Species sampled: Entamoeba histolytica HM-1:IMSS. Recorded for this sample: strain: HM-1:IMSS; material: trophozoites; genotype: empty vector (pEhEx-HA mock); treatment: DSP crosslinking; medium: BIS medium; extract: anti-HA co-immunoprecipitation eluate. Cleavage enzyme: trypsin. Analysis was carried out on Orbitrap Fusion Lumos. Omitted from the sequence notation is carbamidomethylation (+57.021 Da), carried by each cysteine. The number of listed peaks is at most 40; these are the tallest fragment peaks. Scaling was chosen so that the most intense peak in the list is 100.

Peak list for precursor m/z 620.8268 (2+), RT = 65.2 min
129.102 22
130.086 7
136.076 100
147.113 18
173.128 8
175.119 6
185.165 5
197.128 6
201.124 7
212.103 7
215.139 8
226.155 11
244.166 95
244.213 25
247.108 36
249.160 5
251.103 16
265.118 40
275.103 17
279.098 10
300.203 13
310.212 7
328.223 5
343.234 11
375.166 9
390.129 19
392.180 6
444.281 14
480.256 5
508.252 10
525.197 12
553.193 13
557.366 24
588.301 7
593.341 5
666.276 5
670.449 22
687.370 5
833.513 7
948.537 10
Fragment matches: y1-H2O at 129.102, y1-NH3 at 130.086, imm Y at 136.076, y1 at 147.113, internal-TV-CO at 173.128, internal-VP at 197.128, internal-TV at 201.124, internal-IT at 215.139, y2-H2O at 226.155, y2 at 244.166, internal-YD-CO at 251.103, a2 at 265.118, b2-H2O at 275.103, internal-YD at 279.098, internal-LIT-H2O at 310.212, internal-LIT at 328.223, y3 at 343.234, b3-H2O at 390.129, internal-DYL at 392.180, y4 at 444.281, b4-H2O at 553.193, y5 at 557.366, b5-H2O at 666.276, y6 at 670.449, y7 at 833.513, y8 at 948.537
Top hit: EYDYLITVPK
Match confidence: 0.99
Runners-up: none
Chemical formula: C59H89N11O18 | Precursor mass error: +0.3 ppm | Share of listed intensity explained: 77% | From protein: glutamate--tRNA ligase (EHI_155570, C4LWA8) | Organism: Entamoeba histolytica | Order not fixed by the main ion series: E1-Y2